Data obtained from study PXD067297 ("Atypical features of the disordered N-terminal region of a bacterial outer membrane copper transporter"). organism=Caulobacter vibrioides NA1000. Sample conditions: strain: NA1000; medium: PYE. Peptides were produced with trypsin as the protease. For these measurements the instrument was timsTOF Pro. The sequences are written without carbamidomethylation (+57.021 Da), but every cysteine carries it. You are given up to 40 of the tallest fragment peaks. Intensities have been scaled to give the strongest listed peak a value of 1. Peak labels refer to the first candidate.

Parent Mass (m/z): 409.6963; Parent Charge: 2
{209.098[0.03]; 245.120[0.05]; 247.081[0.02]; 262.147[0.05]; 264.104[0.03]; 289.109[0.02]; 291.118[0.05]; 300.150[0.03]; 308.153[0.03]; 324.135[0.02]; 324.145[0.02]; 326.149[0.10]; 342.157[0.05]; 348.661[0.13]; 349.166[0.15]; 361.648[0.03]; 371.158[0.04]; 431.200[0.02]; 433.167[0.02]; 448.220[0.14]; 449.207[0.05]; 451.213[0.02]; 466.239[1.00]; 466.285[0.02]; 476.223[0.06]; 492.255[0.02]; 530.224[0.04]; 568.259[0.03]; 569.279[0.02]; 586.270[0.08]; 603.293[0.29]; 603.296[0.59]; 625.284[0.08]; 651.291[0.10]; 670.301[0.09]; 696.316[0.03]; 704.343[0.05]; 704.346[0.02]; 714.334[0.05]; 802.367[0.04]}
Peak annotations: 262.147 is y2 +SR | 466.239 is y4 +GF | 603.296 is y5 +H | 704.346 is y6 +T | 245.120 is y2-17 | 449.207 is y4-17 | 586.270 is y5-17 | 342.157 is int HGF
Proposed sequence: NTHGFSR (0.95)
Modifications: none | Molecular formula: C34H51N13O11 | Calculated monoisotopic mass: 817.3831 Da | Intensity explained: 51% | Cleavages seen: 4 of 6 | Source protein: TonB-dependent receptor (CCNA_02048, A0A0H3C9P0) | Taxon: Caulobacter vibrioides | Observed mass: 817.378 Da | Specificity: one end was not made by the enzyme | Residues the ladder does not order: G4-F5, S6-R7